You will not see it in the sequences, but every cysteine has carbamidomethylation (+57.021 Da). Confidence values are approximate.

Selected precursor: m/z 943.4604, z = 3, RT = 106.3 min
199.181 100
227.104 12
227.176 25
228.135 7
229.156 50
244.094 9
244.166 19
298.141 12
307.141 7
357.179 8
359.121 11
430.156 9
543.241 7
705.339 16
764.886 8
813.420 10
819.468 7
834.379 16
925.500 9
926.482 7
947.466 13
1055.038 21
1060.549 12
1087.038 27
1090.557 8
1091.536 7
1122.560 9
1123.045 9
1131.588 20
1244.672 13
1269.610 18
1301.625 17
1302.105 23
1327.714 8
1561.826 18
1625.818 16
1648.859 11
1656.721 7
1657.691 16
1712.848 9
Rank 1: IIGGEDAPEAYSPHM[+15.9949]IALIEGYYFR (99%)
Modifications: oxidation on M15
Precursor mass error: +2.4 ppm
Matched intensity: 62%
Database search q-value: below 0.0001
Species: Bombyx mori
Measured neutral mass: 2827.359 Da
Order not fixed by the main ion series: G3-D6, P8-Y11, H14-M15, G21-R25
Fragment matches: 199.181 (a2); 1087.038 (y18++); 227.176 (b2); 1131.588 (y9); 1561.826 (y13-CH4SO); 1625.818 (y13); 705.339 (y5); 834.379 (y6); 1244.672 (y10); 947.466 (y7); 298.141 (internal APE); 227.104 (internal PE); 1060.549 (y8); 1648.859 (y14-CH4SO); 359.121 (internal GGED); 813.420 (y13++); 244.094 (internal GGE); 1122.560 (y19++); 1712.848 (y14); 357.179 (internal IGGE); 764.886 (y12++); 1327.714 (y11-CH4SO); 228.135 (internal IGG)

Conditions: Sample from Bombyx mori. Experimental condition: material: whole animal; time: pupa, day 3 post-pupation; stage: pupa. The protein sample was treated with trypsin for digestion. Precursors were fragmented using HCD; instrument: Orbitrap Exploris 480.